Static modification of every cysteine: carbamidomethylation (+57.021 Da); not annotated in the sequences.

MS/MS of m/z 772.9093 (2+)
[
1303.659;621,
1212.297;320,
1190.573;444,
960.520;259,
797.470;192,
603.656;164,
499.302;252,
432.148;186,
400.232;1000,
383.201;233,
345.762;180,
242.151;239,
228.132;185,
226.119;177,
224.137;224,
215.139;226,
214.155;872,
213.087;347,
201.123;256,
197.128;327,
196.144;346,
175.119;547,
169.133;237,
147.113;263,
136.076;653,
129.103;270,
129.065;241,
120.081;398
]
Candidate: QIIDDYNLAVPQR 0.99
Backbone bonds with an ion: 7 of 12 | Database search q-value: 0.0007 | Protein: Kinesin-like protein KIF19 (KIF19, Q2TAC6) | Protein's organism: Homo sapiens | Observed mass: 1543.804 Da
Marked peaks:
y3: 400.232
a2: 214.155
imm(Y): 136.076
y11: 1303.659
y1: 175.119
y10: 1190.573
internal VP: 197.128
y8: 960.520
y4: 499.302
b2: 242.151
internal VP-28: 169.133
y3-17: 383.201
b2-18: 224.137
y7: 797.470
internal PQ: 226.119

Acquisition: Derived from Homo sapiens. Proteolytic enzyme: trypsin. Acquisition: HCD on Q Exactive HF.